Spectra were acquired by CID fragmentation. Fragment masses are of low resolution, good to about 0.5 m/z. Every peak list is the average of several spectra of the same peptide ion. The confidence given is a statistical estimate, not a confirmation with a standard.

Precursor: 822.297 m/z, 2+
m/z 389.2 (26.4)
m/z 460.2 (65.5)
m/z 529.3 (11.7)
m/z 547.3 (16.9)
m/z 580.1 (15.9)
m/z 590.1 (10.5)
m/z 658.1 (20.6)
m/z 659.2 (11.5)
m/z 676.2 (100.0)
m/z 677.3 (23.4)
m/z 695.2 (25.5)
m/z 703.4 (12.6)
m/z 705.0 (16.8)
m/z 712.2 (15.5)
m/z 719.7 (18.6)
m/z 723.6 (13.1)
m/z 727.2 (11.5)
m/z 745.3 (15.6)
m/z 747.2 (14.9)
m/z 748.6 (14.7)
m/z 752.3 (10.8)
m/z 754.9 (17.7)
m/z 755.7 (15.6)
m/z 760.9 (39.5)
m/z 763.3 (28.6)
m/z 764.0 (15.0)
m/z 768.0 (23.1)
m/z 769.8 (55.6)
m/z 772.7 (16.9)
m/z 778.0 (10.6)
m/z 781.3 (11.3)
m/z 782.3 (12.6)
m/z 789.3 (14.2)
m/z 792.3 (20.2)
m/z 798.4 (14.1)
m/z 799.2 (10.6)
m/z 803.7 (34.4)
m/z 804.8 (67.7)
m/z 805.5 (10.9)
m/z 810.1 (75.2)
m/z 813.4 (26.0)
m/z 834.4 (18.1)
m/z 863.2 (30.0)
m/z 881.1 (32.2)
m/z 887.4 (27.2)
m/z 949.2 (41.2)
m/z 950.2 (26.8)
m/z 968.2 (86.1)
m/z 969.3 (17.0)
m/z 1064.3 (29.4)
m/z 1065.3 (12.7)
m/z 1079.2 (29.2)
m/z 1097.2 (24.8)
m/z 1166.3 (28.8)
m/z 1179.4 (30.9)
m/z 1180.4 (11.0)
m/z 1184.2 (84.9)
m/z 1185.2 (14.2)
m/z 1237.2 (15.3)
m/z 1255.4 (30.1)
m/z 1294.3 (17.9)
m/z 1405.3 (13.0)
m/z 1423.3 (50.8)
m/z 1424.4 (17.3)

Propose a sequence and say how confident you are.
* M(+15.99)QLASESADDDDEDS (confidence 0.99)

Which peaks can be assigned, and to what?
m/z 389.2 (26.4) [b3]
m/z 460.2 (65.5) [b4]
m/z 529.3 (11.7) [b5-18]
m/z 547.3 (16.9) [b5]
m/z 580.1 (15.9) [y5]
m/z 590.1 (10.5) [?]
m/z 658.1 (20.6) [b6-18]
m/z 659.2 (11.5) [?]
m/z 676.2 (100.0) [b6]
m/z 677.3 (23.4) [b6 M+1]
m/z 695.2 (25.5) [y6]
m/z 703.4 (12.6) [?]
m/z 705.0 (16.8) [?]
m/z 712.2 (15.5) [?]
m/z 719.7 (18.6) [?]
m/z 723.6 (13.1) [?]
m/z 727.2 (11.5) [?]
m/z 745.3 (15.6) [b7-18]
m/z 747.2 (14.9) [?]
m/z 748.6 (14.7) [?]
m/z 752.3 (10.8) [?]
m/z 754.9 (17.7) [?]
m/z 755.7 (15.6) [?]
m/z 760.9 (39.5) [?]
m/z 763.3 (28.6) [b7]
m/z 764.0 (15.0) [?]
m/z 768.0 (23.1) [?]
m/z 769.8 (55.6) [?]
m/z 772.7 (16.9) [?]
m/z 778.0 (10.6) [?]
m/z 781.3 (11.3) [?]
m/z 782.3 (12.6) [?]
m/z 789.3 (14.2) [?]
m/z 792.3 (20.2) [?]
m/z 798.4 (14.1) [?]
m/z 799.2 (10.6) [?]
m/z 803.7 (34.4) [?]
m/z 804.8 (67.7) [?]
m/z 805.5 (10.9) [?]
m/z 810.1 (75.2) [y7]
m/z 813.4 (26.0) [precursor-18^2+]
m/z 834.4 (18.1) [b8]
m/z 863.2 (30.0) [y8-18]
m/z 881.1 (32.2) [y8]
m/z 887.4 (27.2) [?]
m/z 949.2 (41.2) [b9]
m/z 950.2 (26.8) [b9 M+1]
m/z 968.2 (86.1) [y9]
m/z 969.3 (17.0) [y9 M+1]
m/z 1064.3 (29.4) [b10]
m/z 1065.3 (12.7) [b10 M+1]
m/z 1079.2 (29.2) [y10-18]
m/z 1097.2 (24.8) [y10]
m/z 1166.3 (28.8) [y11-18]
m/z 1179.4 (30.9) [b11]
m/z 1180.4 (11.0) [b11 M+1]
m/z 1184.2 (84.9) [y11]
m/z 1185.2 (14.2) [y11 M+1]
m/z 1237.2 (15.3) [?]
m/z 1255.4 (30.1) [y12]
m/z 1294.3 (17.9) [b12]
m/z 1405.3 (13.0) [b13-18]
m/z 1423.3 (50.8) [b13]
m/z 1424.4 (17.3) [b13 M+1]

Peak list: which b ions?
b3, b4, b5, b6, b7, b8, b9, b10, b11, b12 and b13.

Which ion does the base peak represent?
m/z 676.2 is assigned as b6, that is, the first 6 residues (MQLASE), charge 1+.

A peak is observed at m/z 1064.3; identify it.
Identity of m/z 1064.3: b10 - the first 10 residues (MQLASESADD), charge 1+.